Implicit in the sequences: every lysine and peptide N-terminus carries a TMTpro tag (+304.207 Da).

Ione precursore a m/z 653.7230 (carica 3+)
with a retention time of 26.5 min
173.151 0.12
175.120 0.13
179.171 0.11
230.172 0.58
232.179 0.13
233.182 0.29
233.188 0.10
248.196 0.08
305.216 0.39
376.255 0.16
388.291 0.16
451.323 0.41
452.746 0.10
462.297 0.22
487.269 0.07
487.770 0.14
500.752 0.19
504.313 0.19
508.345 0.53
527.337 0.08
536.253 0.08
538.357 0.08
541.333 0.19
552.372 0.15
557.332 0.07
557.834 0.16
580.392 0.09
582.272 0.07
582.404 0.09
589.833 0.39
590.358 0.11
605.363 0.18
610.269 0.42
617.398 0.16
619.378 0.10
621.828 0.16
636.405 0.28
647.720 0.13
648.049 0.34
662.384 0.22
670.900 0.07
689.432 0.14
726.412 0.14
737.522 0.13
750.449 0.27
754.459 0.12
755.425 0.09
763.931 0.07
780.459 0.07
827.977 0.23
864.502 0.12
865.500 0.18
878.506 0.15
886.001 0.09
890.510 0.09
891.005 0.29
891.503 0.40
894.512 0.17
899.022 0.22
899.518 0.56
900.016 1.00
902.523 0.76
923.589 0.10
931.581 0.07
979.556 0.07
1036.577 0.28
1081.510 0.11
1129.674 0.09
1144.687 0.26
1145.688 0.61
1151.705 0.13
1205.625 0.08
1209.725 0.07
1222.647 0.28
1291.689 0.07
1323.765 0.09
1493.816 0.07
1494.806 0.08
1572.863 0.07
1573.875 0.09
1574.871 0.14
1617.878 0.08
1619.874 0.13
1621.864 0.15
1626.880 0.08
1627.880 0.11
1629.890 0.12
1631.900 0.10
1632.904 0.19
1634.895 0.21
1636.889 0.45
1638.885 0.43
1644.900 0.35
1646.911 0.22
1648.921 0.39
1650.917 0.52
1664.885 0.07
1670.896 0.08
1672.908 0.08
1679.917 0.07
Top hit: KGEGTQNQGK
Match probability: 99%
Also possible: none in contention
Modifications: only the fixed ones
Elemental formula: C65[13C]21H146N18[15N]6O26
Theoretical neutral mass: 1958.1367 Da
Intensity explained: 24%
Source protein: Ribosome-binding protein 1 (Rrbp1, Q99PL5)
Position in protein: 712-721
Taxon: Mus musculus
Neutral mass: 1958.147 Da
Residues the ladder does not order: G2-E3
Assignments: 451.323: y1+; 508.345: y2+; 636.405: y3+; 750.449: y4+; 878.506: y5+; 979.556: y6+; 1036.577: y7+; 1222.647: y9+; 737.522: b1+; 923.589: b3+; 462.297: b3++; 541.333: b5++; 1209.725: b6+; 605.363: b6++; 1323.765: b7+; 662.384: b7++; 726.412: b8++; 619.378: y3-NH3+; 1205.625: y9-NH3+; 647.720: p-H2O+++; 648.049: p-NH3+++; 305.216: intact tag

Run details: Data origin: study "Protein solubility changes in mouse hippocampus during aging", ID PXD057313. Source species: Mus musculus. Sample details: run type: fraction series; material: hippocampus; fraction: 6. For digestion, trypsin was used. Spectra were recorded on Orbitrap Exploris 480 using HCD fragmentation.